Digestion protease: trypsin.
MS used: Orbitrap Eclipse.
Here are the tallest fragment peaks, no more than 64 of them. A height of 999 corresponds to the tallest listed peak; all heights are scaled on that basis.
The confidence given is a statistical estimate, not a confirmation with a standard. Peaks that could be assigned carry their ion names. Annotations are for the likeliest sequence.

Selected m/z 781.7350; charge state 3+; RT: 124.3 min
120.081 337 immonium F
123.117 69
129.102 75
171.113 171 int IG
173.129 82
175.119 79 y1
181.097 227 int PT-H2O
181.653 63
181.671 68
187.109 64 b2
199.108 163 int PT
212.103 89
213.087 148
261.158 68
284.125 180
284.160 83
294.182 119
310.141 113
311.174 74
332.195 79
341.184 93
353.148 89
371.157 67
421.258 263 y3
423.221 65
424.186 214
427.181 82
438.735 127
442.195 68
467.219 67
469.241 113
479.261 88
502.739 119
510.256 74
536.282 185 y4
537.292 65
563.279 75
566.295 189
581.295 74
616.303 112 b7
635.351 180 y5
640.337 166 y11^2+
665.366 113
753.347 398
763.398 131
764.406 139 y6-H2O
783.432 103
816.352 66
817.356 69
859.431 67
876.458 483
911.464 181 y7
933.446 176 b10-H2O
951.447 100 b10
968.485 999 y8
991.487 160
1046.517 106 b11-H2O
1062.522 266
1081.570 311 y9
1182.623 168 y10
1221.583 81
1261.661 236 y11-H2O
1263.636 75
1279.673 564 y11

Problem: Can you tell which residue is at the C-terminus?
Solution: It is arginine (R).

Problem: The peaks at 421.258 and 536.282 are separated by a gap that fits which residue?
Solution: gap=115.024; residue=aspartate (D); residue mass=115.027

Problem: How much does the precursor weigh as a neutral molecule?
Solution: By the relation M = (m/z − 1.00728) × 3, M is 2342.183 Da.

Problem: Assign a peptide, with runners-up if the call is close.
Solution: VSIGGSDSTFLPTLGEFVDFVR [confident, 98%]
Probably co-isolated: DPASAPDVPTAAQLTSLLNSLADPNVSFANK/4 at m/z 781.90, with b2 213.087, y2 261.158, b3 284.125, y3 332.195, b4 371.157, b5 442.195, y4 479.261, y5 566.295, y6 665.366, b8 753.347, y8 876.458, y9 991.487, y10 1062.522, b13 1221.583